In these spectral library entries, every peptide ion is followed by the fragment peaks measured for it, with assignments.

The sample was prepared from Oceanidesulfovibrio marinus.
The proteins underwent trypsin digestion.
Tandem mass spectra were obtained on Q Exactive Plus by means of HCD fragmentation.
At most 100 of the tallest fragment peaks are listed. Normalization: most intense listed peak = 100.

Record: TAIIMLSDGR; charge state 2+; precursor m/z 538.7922
101.071 (4), 102.055 (3), 104.053 (2) <immonium M>, 110.072 (3),
112.087 (7) <immonium R-17>, 115.087 (3), 116.071 (3), 120.081 (3),
145.097 (63) <a2>, 149.045 (7), 153.102 (2), 157.134 (4) <internal-AI-28>,
158.092 (11) <y1-17>, 159.092 (3), 169.133 (3), 173.083 (5),
173.092 (100) <b2>, 175.119 (39) <y1>, 176.160 (3), 181.097 (6),
185.128 (5) <internal-AI>, 199.180 (31) <internal-II-28>, 215.114 (4) <y2-17>, 217.100 (3),
217.137 (12) <internal-IM-28>, 220.638 (19), 227.175 (16) <internal-II>, 230.170 (35),
232.140 (88) <y2>, 241.154 (16), 245.095 (3), 245.131 (11) <internal-IM>,
248.181 (3), 268.167 (4) <b3-18>, 269.124 (3), 281.051 (4),
283.049 (3), 286.176 (64) <b3>, 287.133 (3), 299.061 (12),
301.058 (15), 301.207 (6), 301.671 (3), 310.700 (2),
315.259 (6), 343.254 (7), 345.196 (11), 346.974 (3),
347.167 (7) <y3>, 358.214 (5) <internal-IIM>, 361.025 (2), 371.265 (4) <a4>,
376.275 (16), 392.193 (3), 399.206 (4), 399.259 (7) <b4>,
411.274 (6), 417.035 (7), 417.172 (6) <y4-17>, 417.215 (7),
430.285 (3), 434.199 (24) <y4>, 438.266 (9), 439.268 (30),
458.280 (6), 464.776 (3), 505.316 (4), 510.343 (10),
515.302 (30), 530.256 (4) <y5-17>, 530.301 (3) <b5>, 547.283 (48) <y5>,
561.277 (30), 571.366 (4), 618.403 (4), 620.398 (9),
678.323 (96) <y6>, 681.058 (2), 700.408 (6), 701.384 (7),
718.416 (4), 731.489 (5), 733.322 (4), 772.417 (10),
773.407 (4), 774.385 (3) <y7-17>, 791.408 (80) <y7>, 831.489 (4),
846.512 (4), 901.459 (3), 902.463 (4) <b9>, 903.454 (3),
904.491 (23) <y8>, 917.444 (7), 917.549 (8), 918.445 (7),
918.550 (12), 920.558 (9), 921.456 (6), 921.559 (12)
Probability correct: 0.99

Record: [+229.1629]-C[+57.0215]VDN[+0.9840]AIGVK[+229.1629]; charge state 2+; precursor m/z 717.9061
101.071 (3), 110.071 (2), 119.195 (2), 141.961 (3),
150.259 (2), 156.076 (6), 156.123 (3), 159.133 (3),
173.149 (6), 175.119 (5), 175.156 (4), 176.159 (10),
179.470 (10), 179.481 (9), 179.596 (5), 179.605 (5),
180.238 (2), 181.097 (2), 186.152 (3), 188.160 (5),
201.086 (3), 205.803 (2), 229.166 (3), 230.170 (100) <intact tag>,
242.150 (2) <internal-AIG>, 248.181 (4), 285.212 (2), 287.926 (2),
301.655 (2), 301.672 (4), 359.211 (3), 362.205 (13) <a1>,
367.173 (3), 375.274 (2), 376.176 (4), 376.275 (83) <y1>,
389.199 (3), 390.200 (52) <b1>, 408.735 (4), 431.203 (5),
440.206 (4), 461.273 (11) <a2>, 464.778 (6), 474.239 (33),
475.343 (16) <y2>, 475.725 (5), 489.270 (20) <b2>, 489.360 (3),
500.295 (4), 515.301 (4), 531.362 (5), 532.365 (71) <y3>,
542.840 (2), 556.839 (2), 557.341 (3), 558.299 (2),
577.285 (9), 604.297 (65) <b3>, 604.385 (4), 605.279 (86),
622.304 (5), 622.357 (5), 639.341 (4), 645.451 (20) <y4>,
646.364 (3), 647.338 (3), 672.399 (9), 685.371 (3),
688.391 (2), 690.370 (17), 708.409 (3), 708.900 (23) <precursor-18^2+>,
715.482 (3), 789.356 (3), 790.359 (34) <b5>, 813.504 (2),
816.469 (4), 827.526 (2), 831.513 (43) <y6>, 857.438 (2),
875.448 (6) <a6>, 879.407 (2), 902.441 (3), 903.443 (37) <b6>,
946.542 (22) <y7>, 953.465 (3), 960.465 (24) <b7>, 1031.535 (4) <a8>,
1045.609 (17) <y8>, 1052.525 (4), 1059.533 (22) <b8>, 1079.488 (3),
1126.673 (3), 1205.640 (17), 1259.661 (3), 1260.646 (3),
1275.676 (4), 1276.677 (39), 1277.677 (48), 1280.685 (26)
Probability correct: 0.95